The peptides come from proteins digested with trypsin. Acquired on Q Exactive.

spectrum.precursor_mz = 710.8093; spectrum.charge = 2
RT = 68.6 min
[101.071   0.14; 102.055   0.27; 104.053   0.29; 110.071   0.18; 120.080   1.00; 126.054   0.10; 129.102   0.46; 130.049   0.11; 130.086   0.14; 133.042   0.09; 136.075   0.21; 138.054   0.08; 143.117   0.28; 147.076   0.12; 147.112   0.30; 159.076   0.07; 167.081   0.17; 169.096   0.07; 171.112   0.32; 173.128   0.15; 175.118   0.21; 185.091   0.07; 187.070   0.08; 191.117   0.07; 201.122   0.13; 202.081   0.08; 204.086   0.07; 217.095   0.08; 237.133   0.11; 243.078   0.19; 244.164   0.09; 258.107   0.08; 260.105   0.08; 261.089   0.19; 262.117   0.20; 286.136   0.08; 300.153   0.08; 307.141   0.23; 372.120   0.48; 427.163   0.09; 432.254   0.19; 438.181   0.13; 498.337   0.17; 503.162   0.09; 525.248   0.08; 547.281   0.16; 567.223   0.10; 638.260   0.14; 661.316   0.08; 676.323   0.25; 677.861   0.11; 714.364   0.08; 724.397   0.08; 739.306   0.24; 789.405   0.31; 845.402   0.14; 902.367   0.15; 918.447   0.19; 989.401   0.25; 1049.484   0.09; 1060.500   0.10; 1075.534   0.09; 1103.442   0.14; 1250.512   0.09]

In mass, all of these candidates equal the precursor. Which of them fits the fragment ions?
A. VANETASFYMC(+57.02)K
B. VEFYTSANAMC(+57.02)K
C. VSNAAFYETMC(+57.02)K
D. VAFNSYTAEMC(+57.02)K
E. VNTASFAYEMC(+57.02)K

D. Matched ions (b and y): 5 for A, 3 for B, 3 for C, 11 for D and 4 for E.

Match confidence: fairly confident, 90%
Peak assignments: 102.055 is E immonium, 104.053 is M immonium, 120.080 is F immonium, 129.102 is y1-H2O, 130.086 is y1-NH3, 133.042 is C(cam) immonium, 136.075 is Y immonium, 143.117 is a2, 147.112 is y1, 171.112 is b2, 307.141 is y2, 438.181 is y3, 567.223 is y4, 638.260 is y5, 739.306 is y6, 902.367 is y7, 989.401 is y8, 1103.442 is y9, 1250.512 is y10